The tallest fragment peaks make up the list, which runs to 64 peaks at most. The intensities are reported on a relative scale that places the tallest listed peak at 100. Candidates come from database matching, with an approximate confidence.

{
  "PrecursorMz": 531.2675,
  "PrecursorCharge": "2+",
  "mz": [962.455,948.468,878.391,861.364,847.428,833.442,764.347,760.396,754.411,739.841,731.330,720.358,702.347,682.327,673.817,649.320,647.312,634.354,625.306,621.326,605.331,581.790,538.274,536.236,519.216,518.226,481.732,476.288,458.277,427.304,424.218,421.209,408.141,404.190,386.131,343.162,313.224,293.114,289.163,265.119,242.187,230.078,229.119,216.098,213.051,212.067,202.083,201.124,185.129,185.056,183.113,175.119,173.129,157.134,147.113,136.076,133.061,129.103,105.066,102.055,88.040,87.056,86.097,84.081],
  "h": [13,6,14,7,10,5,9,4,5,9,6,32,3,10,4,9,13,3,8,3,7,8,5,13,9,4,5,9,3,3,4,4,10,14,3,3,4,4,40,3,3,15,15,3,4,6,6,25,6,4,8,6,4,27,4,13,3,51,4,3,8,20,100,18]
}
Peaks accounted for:
m/z 84.081: K-NH3 immonium
m/z 86.097: L/I immonium
m/z 87.056: N immonium
m/z 343.162: internal-LN(deam)N
m/z 424.218: y7²⁺
m/z 481.732: y8²⁺
m/z 647.312: y5
m/z 760.396: y6
m/z 847.428: y7
m/z 962.455: y8
Leading candidate: VN(deam)SLN(deam)NKRN(deam)
Conf.: 40%
Lower-ranked matches: VN(deam)SLN(deam)N(deam)KRN (30%); VN(deam)SLNN(deam)KRN(deam) (25%)
These differ only in where the modification sits.
Observed mass: 1060.520 Da

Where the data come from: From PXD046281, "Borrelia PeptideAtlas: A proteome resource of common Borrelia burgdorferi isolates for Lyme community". The sample analysed here came from Borreliella burgdorferi. Recorded for this sample: run type: fraction series; strain: B31-5A4; extract: total proteome, high pH reversed-phase fractionation; fraction: fraction 6.